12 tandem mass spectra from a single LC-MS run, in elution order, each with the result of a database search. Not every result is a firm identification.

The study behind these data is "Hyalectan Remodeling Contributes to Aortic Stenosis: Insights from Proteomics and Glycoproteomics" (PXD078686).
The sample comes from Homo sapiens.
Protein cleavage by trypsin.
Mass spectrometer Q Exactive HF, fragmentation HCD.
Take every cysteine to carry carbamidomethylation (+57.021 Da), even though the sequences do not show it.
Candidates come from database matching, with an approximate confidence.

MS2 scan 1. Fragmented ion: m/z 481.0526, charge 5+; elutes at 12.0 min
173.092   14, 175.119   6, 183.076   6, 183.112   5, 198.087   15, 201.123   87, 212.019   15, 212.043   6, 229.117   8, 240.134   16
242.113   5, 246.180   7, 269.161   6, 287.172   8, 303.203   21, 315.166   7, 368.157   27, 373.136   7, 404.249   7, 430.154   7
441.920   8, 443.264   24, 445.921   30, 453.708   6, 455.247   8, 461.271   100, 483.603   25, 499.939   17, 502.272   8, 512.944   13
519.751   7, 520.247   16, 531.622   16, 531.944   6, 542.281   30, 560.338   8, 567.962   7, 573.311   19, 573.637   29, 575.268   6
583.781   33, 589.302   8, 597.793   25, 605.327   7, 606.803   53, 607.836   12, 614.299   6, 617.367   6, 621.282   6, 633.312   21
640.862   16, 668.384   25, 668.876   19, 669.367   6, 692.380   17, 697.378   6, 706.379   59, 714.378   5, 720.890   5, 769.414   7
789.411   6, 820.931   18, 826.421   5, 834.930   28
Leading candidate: TTTRPTRPKPSGM(ox)PSGN(deam)GVGTGVK picked at isotope +1
Chance of being right: 0.90
Theoretical neutral mass: 2399.2227 Da | Explained intensity: 24%
Assignments: y2 (246.180); y3 (303.203); y4 (404.249); y5 (461.271); y6 (560.338); y7 (617.367); y9 (789.411); b12 2+ (640.862); b13 2+ (714.378); b16 2+ (834.930); b18 3+ (614.299); y5-H2O (443.264); b16-NH3 2+ (826.421); internal PSG (242.113); internal GVGT (315.166)

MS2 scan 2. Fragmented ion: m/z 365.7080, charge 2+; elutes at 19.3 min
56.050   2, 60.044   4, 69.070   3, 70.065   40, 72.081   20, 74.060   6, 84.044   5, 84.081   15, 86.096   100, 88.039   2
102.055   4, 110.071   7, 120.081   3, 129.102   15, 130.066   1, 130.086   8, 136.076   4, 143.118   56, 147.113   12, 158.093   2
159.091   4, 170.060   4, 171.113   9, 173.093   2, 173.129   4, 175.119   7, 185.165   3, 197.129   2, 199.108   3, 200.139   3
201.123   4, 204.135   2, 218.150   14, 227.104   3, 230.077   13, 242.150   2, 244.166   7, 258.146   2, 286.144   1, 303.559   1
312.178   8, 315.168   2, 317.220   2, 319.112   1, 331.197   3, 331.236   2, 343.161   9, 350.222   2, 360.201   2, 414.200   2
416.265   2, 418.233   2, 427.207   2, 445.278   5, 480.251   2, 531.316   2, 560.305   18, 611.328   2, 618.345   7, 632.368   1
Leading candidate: TPSAGGLK
Chance of being right: 0.30
Lower-ranked matches: PTSGAIGK [0.30]; something unlisted [0.40]
The fragments do not clearly separate these candidates.
Assignments, assuming the first: y1 (147.113); y3 (317.220); y5 (445.278); b2 (199.108); b3 (286.144); b5 (414.200); y1-H2O (129.102); y1-NH3 (130.086); a1 (74.060); a2 (171.113); a3 (258.146); S immonium (60.044); P immonium (70.065); K-NH3 immonium (84.081); L/I immonium (86.096)

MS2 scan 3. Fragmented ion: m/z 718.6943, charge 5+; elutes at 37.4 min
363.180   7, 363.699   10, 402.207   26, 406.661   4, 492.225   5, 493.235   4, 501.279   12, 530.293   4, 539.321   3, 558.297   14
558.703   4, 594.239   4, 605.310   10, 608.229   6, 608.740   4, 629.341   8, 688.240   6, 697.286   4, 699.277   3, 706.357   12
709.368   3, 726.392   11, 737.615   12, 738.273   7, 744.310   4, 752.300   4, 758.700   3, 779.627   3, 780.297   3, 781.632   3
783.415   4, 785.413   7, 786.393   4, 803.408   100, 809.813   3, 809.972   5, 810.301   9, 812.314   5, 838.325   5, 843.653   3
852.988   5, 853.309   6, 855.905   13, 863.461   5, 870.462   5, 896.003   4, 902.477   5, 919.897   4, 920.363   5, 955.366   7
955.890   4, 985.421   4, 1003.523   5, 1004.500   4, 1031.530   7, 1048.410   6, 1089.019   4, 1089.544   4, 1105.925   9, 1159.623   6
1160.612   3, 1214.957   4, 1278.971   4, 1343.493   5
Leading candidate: GRGECHDGSCVCKDGYAGEDCGEEVPTIEGMR picked at isotope +2
Chance of being right: 0.99
Theoretical neutral mass: 3586.4276 Da | Explained intensity: 59%
Assignments: y3 (363.180); y4 (492.225); y5 (605.310); y6 (706.357); y7 (803.408); y7 2+ (402.207); y8 (902.477); y9 (1031.530); y18 2+ (985.421); b6 (697.286); b7 (812.314); b7 2+ (406.661); b10 2+ (558.703); b11 2+ (608.229); b13 2+ (752.300); b14 2+ (809.813); b15 2+ (838.325); b17 2+ (955.366); b19 2+ (1048.410); b19 3+ (699.277); b20 2+ (1105.925); b20 3+ (737.615); b22 3+ (809.972); b23 2+ (1278.971); b23 3+ (852.988); b24 2+ (1343.493); b24 3+ (896.003); y7-NH3 (786.393); b22 3+ isotope (810.301)

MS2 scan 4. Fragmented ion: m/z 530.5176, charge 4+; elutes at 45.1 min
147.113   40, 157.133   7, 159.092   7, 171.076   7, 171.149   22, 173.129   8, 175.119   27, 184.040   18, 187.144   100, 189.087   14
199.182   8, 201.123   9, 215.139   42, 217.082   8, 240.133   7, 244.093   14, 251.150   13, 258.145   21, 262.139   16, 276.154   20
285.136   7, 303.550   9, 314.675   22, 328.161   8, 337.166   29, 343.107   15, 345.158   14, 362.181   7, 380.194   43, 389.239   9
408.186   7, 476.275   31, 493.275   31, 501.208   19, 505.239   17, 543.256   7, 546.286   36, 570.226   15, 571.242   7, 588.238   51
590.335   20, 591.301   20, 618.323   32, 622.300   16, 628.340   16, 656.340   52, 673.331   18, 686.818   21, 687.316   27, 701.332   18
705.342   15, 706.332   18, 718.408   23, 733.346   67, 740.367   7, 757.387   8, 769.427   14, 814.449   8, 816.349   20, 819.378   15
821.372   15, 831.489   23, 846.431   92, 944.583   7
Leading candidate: GN(deam)RGDSIDQCALIQSIKDK
Chance of being right: 0.95
Theoretical neutral mass: 2118.0375 Da | Explained intensity: 18%
Assignments: y1 (147.113); y2 (262.139); y6 (718.408); y7 (831.489); y8 (944.583); b5 (501.208); b6 (588.238); b7 (701.332); b8 (816.349); b6-H2O (570.226); a7 (673.331)

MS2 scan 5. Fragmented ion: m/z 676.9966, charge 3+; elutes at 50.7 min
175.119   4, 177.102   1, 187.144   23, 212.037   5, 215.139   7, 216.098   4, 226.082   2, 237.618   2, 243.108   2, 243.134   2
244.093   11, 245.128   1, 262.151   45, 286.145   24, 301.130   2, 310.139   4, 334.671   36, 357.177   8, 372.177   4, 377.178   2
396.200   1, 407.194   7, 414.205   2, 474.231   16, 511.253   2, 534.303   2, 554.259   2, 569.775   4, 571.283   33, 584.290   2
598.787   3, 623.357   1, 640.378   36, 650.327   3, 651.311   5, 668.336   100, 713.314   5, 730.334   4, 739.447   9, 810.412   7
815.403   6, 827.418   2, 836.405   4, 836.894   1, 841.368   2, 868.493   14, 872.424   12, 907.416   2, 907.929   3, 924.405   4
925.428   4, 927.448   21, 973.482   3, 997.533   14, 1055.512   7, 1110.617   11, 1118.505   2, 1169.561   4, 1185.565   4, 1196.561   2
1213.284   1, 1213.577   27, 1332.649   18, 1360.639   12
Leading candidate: DNPRASSPNRTTQQDSPR picked at isotope +2
Chance of being right: 0.45
Lower-ranked matches: something unlisted [0.55]
Assignments: y1 (175.119); y4 (474.231); y4 2+ (237.618); y6 (730.334); y11 2+ (650.327); b5 (554.259); b11 (1196.561); b11 2+ (598.787); y5-H2O (584.290); y6-NH3 (713.314); y7-H2O 2+ (407.194); y10-NH3 (1185.565)

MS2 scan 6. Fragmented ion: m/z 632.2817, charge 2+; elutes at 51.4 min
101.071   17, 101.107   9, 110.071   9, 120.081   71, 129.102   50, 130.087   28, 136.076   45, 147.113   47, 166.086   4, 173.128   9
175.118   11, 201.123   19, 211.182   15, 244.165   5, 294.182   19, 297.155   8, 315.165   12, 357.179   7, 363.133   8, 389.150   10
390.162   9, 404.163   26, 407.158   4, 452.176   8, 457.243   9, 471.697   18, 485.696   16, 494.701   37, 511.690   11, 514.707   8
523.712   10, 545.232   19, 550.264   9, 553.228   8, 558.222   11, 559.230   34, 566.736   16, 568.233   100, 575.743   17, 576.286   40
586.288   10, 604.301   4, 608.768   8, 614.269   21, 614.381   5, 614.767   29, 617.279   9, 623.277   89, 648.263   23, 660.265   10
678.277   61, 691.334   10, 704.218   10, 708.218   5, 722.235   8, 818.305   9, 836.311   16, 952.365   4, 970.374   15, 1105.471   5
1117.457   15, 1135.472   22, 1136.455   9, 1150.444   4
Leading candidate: ISNIPDEYFK and a calcium ion in place of two protons (+37.947 Da), position not fixed by the fragments
Chance of being right: 0.90
Assignments: y1 (147.113); y2 (294.182); y3 (457.243); y4 (586.288); y6 (836.311); y9 2+ (575.743); b2 (201.123); b3 (315.165); b6 (678.277); b8 (970.374); b9 (1117.457); y1-H2O (129.102); y1-NH3 (130.087); y5-NH3 (722.235); y6-H2O (818.305); y8-NH3 2+ (523.712); y9-H2O 2+ (566.736); b3-H2O (297.155); b6-H2O (660.265); b8-H2O (952.365); a2 (173.128); parent-H2O 2+ (623.277); K immonium (101.107); F immonium (120.081); Y immonium (136.076)

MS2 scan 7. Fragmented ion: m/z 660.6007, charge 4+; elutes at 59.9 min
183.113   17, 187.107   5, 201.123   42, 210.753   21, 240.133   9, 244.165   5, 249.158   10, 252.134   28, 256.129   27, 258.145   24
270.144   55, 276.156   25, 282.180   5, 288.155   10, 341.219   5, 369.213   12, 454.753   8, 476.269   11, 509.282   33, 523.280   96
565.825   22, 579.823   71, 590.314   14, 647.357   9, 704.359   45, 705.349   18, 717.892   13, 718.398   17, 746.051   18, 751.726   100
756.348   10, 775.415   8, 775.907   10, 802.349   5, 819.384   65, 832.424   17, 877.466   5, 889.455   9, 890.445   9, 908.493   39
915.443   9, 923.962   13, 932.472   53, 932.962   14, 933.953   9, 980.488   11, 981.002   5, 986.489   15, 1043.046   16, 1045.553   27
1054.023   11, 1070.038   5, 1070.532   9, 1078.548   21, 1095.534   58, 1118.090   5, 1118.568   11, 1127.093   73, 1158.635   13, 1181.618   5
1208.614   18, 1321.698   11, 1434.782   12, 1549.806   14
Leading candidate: ISSVPAINNRLEHLYLN(deam)NNSIEK
Chance of being right: 0.60
Lower-ranked matches: ISSVPAINNRLEHLYLNN(deam)NSIEK [0.35]
Localization is not certain.
Assignments, assuming the first: y2 (276.156); y4 (476.269); y5 (590.314); y6 (704.359); y7 (819.384); y8 (932.472); y9 (1095.534); y10 (1208.614); y16 2+ (986.489); y17 2+ (1043.046); y18 2+ (1078.548); y19 2+ (1127.093); y19 3+ (751.726); b2 (201.123); b3 (288.155); y2-H2O (258.145); y7-NH3 (802.349); y8-NH3 (915.443); y18-NH3 2+ (1070.038); y19-H2O 2+ (1118.090); y19-NH3 2+ (1118.568); b2-H2O (183.113); b3-H2O (270.144); b4-H2O (369.213); internal SV (187.107); internal PAI (282.180); y18-NH3 2+ isotope (1070.532)

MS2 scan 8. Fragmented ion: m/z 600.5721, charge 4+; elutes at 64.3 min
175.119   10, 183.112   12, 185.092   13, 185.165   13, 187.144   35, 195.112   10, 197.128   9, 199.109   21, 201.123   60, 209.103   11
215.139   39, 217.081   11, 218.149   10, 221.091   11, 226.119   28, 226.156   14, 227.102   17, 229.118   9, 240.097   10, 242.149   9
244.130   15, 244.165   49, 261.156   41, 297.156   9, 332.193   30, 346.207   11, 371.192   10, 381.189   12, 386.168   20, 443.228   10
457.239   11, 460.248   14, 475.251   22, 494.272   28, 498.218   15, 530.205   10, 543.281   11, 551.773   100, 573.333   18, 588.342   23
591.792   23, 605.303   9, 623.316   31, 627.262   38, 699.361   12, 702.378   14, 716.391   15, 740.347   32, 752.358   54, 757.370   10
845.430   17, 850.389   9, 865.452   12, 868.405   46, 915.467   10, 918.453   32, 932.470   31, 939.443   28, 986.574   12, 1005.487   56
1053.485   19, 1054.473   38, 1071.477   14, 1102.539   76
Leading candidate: GQPKAAPSVTLFPPSSEELQANK picked at isotope +3
Chance of being right: 0.90
Theoretical neutral mass: 2395.2383 Da | Explained intensity: 34%
Assignments: y2 (261.156); y3 (332.193); y4 (460.248); y5 (573.333); y6 (702.378); y8 (918.453); y9 (1005.487); y10 (1102.539); y10 2+ (551.773); y2-NH3 (244.130); y4-NH3 (443.228); y11-NH3 2+ (591.792); internal ELQ (371.192); internal PPSSE (498.218); internal PPSSEE (627.262)

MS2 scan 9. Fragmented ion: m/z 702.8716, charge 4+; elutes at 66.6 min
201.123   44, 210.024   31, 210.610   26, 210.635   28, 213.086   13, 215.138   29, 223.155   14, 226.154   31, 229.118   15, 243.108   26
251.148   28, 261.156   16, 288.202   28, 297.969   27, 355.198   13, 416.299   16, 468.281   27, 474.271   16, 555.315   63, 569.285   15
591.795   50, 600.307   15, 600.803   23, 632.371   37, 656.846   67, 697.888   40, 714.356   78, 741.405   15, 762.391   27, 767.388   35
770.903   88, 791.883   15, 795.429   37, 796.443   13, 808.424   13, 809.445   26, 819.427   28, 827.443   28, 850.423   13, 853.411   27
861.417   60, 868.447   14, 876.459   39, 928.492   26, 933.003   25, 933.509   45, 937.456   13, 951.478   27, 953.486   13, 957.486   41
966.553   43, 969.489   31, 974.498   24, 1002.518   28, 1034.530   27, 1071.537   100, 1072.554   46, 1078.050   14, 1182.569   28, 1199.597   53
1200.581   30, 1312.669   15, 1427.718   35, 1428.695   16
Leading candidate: SVPKEISPDTTLLDLQNN(-nh3)DISELRK
Chance of being right: 0.55
Lower-ranked matches: SVPKEISPDTTLLDLQN(-nh3)NDISELRK [0.15]; something unlisted [0.30]
Localization is not certain.
Assignments, assuming the first: y3 (416.299); y5 (632.371); y8 (957.486); y9 (1071.537); y10 (1199.597); y10 2+ (600.307); y11 (1312.669); y11 2+ (656.846); y12 (1427.718); y12 2+ (714.356); y13 2+ (770.903); y14 2+ (827.443); y16 2+ (928.492); y18 2+ (1034.530); y19 2+ (1078.050); b7 (741.405); b9 (953.486); y10-NH3 (1182.569); y10-NH3 2+ (591.795); y13-NH3 2+ (762.391); b11-H2O 2+ (569.285); b15-H2O 2+ (796.443); internal IS (201.123); internal PD (213.086); internal TL (215.138); internal PK (226.154); internal LD (229.118); internal QN (243.108); internal PKE (355.198); internal PKEI (468.281); internal PKEIS (555.315)

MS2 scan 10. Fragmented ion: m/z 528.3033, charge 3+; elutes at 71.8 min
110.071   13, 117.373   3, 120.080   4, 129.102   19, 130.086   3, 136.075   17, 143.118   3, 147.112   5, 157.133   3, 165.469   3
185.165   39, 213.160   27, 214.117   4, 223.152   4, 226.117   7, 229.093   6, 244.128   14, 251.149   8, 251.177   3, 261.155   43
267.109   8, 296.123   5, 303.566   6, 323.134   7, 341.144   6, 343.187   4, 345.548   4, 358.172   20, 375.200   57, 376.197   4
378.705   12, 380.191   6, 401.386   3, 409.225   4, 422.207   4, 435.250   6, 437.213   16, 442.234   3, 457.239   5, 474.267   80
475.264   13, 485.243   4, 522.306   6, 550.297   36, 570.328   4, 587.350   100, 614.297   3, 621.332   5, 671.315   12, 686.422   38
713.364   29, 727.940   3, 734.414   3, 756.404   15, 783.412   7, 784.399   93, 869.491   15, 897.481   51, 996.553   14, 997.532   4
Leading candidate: GLQ(deam)HLYALVLVNNK
Chance of being right: 0.90
Theoretical neutral mass: 1581.8879 Da | Explained intensity: 84%
Assignments: y1 (147.112); y2 (261.155); y3 (375.200); y4 (474.267); y5 (587.350); y6 (686.422); b4 (437.213); b5 (550.297); b6 (713.364); b7 (784.399); b8 (897.481); b9 (996.553); y1-H2O (129.102); y1-NH3 (130.086); y2-NH3 (244.128); y3-NH3 (358.172); y4-NH3 (457.239); y5-NH3 (570.328); a2 (143.118); a7 (756.404); a8 (869.491); parent-H2O 3+ (522.306); internal LV-CO (185.165); internal LV (213.160); internal VN (214.117); internal NN (229.093); internal HL (251.149); internal Q(deam)H (267.109); internal LQ(deam)H (380.191); H immonium (110.071); Y immonium (136.075)

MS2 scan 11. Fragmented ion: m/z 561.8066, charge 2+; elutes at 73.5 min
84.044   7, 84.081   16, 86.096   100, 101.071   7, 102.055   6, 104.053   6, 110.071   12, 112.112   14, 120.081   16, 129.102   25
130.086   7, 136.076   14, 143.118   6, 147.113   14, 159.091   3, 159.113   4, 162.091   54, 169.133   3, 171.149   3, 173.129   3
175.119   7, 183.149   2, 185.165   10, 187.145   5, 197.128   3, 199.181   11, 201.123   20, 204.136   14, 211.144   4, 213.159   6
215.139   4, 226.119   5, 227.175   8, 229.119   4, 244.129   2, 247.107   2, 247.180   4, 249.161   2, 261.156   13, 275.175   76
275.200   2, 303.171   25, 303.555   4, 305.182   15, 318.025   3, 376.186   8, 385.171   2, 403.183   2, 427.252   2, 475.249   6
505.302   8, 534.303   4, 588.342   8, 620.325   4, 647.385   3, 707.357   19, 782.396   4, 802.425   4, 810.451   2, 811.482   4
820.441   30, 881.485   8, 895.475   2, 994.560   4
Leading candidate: (+26)-IYLSDSLTGK
Chance of being right: 0.85
Lower-ranked matches: something unlisted [0.15]
Theoretical neutral mass: 1121.5968 Da | Explained intensity: 61%
Assignments: y1 (147.113); y2 (204.136); y3 (305.182); y5 (505.302); y6 (620.325); y7 (707.357); y8 (820.441); b2 (303.171); y1-H2O (129.102); y1-NH3 (130.086); y8-H2O (802.425); a1 (112.112); a2 (275.175); internal LS-CO (173.129); internal LT-CO (187.145); internal LT-H2O (197.128); internal LS (201.123); internal LT (215.139); internal LSDS (403.183); K-NH3 immonium (84.081); L/I immonium (86.096); Y immonium (136.076)

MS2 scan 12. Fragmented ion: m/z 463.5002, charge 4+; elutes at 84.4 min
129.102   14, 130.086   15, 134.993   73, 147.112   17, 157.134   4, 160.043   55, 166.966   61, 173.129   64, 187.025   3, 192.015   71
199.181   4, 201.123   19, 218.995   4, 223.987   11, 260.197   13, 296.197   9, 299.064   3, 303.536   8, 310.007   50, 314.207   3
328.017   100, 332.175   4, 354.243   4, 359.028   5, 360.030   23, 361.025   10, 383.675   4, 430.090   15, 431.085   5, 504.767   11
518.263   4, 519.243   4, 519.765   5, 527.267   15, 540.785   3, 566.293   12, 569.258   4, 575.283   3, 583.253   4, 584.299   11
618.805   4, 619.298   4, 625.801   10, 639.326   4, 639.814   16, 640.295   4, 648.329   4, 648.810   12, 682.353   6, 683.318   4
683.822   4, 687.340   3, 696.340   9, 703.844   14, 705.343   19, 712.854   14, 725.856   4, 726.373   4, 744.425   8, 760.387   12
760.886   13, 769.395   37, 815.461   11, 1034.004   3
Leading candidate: LSLLEELSLAENQLLK, carrying a calcium ion in place of two protons (+37.947 Da) at an undetermined site
Chance of being right: 0.90
Assignments: y1 (147.112); y2 (260.197); y6 (744.425); y7 (815.461); y11 2+ (648.329); y12 2+ (712.854); y13 2+ (769.395); b2 (201.123); b3 (314.207); y1-H2O (129.102); y1-NH3 (130.086); y11-H2O 2+ (639.326); y11-NH3 2+ (639.814); y12-H2O 2+ (703.844); y13-H2O 2+ (760.387); y13-NH3 2+ (760.886); b3-H2O (296.197); a2 (173.129)